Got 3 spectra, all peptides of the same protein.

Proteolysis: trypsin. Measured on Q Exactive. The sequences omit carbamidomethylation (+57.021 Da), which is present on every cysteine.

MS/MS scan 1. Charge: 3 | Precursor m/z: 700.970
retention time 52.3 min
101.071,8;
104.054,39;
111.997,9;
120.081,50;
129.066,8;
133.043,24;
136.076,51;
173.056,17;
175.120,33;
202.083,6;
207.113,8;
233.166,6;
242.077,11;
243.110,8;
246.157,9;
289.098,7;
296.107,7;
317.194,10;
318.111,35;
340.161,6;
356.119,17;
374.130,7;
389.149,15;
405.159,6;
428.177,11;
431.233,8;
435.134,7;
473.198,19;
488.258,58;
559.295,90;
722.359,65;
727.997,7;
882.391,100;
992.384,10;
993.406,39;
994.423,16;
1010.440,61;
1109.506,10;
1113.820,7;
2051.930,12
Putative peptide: DGSNVMADMAVQCYAGNAAR
Posterior probability: 99%
Ions assigned:
175.120,y1
246.157,y2
317.194,y3
431.233,y4
488.258,y5
559.295,y6
722.359,y7
882.391,y8
1010.440,y9
1109.506,y10
173.056,b2
374.130,b4
473.198,b5
992.384,b10
242.077,b3-H2O
356.119,b4-H2O
129.066,internal-AG
202.083,internal-SN
243.110,internal-AGN
289.098,internal-QC
318.111,internal-MAD
389.149,internal-ADMA
101.071,Q immonium
104.054,M immonium
133.043,C(cam) immonium
136.076,Y immonium

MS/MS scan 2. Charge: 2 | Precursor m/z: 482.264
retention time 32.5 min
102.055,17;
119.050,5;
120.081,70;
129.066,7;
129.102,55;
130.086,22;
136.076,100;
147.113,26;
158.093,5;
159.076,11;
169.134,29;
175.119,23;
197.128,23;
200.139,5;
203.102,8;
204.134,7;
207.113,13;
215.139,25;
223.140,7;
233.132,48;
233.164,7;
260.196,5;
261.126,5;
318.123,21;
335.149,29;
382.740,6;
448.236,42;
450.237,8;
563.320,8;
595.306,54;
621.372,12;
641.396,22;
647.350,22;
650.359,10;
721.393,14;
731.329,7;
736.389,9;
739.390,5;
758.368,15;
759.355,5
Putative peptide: EIASAMTIK
Posterior probability: 99%
Ions assigned:
147.113,y1
260.196,y2
563.320,y5
650.359,y6
721.393,y7
129.102,y1-H2O
130.086,y1-NH3
102.055,a1
215.139,a2

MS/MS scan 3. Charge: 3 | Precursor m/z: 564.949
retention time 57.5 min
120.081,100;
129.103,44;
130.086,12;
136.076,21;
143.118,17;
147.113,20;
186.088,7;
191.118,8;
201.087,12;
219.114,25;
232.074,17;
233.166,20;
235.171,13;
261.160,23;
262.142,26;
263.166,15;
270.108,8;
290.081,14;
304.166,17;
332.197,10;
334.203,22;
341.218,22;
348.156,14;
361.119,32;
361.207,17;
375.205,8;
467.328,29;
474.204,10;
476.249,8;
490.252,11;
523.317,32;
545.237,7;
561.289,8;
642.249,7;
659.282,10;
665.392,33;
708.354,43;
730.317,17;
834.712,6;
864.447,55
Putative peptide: ACEIANAVGVFAEVDK
Posterior probability: 99%
Ions assigned:
147.113,y1
262.142,y2
361.207,y3
490.252,y4
561.289,y5
708.354,y6
864.447,y8
232.074,b2
361.119,b3
474.204,b4
545.237,b5
659.282,b6
730.317,b7
129.103,y1-H2O
130.086,y1-NH3
642.249,b6-NH3
186.088,internal-AN
191.118,internal-FA-CO
201.087,internal-AE
219.114,internal-FA
290.081,internal-CE
304.166,internal-GVF
348.156,internal-FAE
375.205,internal-GVFA
120.081,F immonium

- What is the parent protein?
  Urocanate hydratase (hutU, S5ZXF6, Treponema pedis).

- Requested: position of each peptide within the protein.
  EIASAMTIK (6-14), ACEIANAVGVFAEVDK (265-280), DGSNVMADMAVQCYAGNAAR (558-577).

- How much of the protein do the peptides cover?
  Coverage by residue: 45 of 675 (7%).